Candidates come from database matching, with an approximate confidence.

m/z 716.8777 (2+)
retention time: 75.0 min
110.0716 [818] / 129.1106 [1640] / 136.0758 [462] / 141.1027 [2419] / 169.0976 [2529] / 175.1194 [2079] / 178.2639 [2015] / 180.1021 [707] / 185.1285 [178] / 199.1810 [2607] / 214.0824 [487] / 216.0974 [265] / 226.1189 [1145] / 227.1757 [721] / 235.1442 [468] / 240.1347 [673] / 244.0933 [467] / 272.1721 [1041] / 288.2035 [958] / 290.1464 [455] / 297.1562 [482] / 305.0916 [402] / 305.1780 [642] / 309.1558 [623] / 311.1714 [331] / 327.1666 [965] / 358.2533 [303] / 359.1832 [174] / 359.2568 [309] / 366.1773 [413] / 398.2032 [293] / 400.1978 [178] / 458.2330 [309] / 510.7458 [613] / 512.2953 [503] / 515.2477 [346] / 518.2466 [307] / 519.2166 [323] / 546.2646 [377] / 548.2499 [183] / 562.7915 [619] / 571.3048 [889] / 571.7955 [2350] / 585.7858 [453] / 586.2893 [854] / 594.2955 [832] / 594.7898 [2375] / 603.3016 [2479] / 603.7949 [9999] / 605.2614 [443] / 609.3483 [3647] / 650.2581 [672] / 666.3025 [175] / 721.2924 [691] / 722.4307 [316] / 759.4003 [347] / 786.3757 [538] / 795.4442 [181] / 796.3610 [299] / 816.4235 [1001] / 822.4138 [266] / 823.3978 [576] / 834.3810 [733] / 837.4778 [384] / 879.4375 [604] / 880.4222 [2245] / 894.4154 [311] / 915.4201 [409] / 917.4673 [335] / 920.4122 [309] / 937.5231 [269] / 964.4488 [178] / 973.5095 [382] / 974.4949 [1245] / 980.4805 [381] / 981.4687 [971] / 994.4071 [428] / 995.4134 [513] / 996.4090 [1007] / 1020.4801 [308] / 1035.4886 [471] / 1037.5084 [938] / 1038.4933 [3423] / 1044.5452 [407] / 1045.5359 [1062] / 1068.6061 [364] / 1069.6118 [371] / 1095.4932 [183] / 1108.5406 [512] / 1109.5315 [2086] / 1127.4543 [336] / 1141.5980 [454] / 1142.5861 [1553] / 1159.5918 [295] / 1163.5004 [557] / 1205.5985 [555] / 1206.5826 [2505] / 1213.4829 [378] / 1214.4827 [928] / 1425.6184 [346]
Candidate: LIPAGTGGTM(+15.99)TQ(+0.98)IR (95%)
Mods: oxidation on M10 and deamidation on Q12
Theoretical neutral mass: 1431.7392 Da
Precursor mass error: +1.2 ppm
Bonds covered: 8 of 13
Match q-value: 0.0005
Source protein: DNA-directed RNA polymerase subunit beta' (rpoC, Q2K9M3)
Species: Rhizobium etli
Order taken from the database: G8-Q12
Annotation:
y12++	603.7949
y10+	1038.4933
a2+	199.1810
y12+	1206.5826
y12-H2O++	594.7898
y12-CH4SO++	571.7955
y8+	880.4222
y11+	1109.5315
y1+	175.1194
y12-CH4SO+	1142.5861
y10-CH4SO+	974.4949
internal PAG	226.1189
y11-CH4SO+	1045.5359
y8-CH4SO+	816.4235
y9+	981.4687
internal PAGT	327.1666
y2+	288.2035
b2+	227.1757
y10-H2O++	510.7458
y7+	823.3978
y11-H2O++	546.2646
y7-CH4SO+	759.4003
y9-CH4SO+	917.4673
y10-H2O+	1020.4801
internal GTG	216.0974
y9-NH3+	964.4488

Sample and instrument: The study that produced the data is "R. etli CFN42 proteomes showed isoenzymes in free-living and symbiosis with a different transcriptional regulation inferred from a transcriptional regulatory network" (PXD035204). The sample analysed here came from Rhizobium etli CFN 42. Recorded for this sample: strain: CFN42; material: free-living cells; setting: free-living culture; time: 6 h growth; medium: minimal medium with ammonium chloride and succinate. Digested with trypsin. The spectra come from LTQ, and fragmentation was by HCD.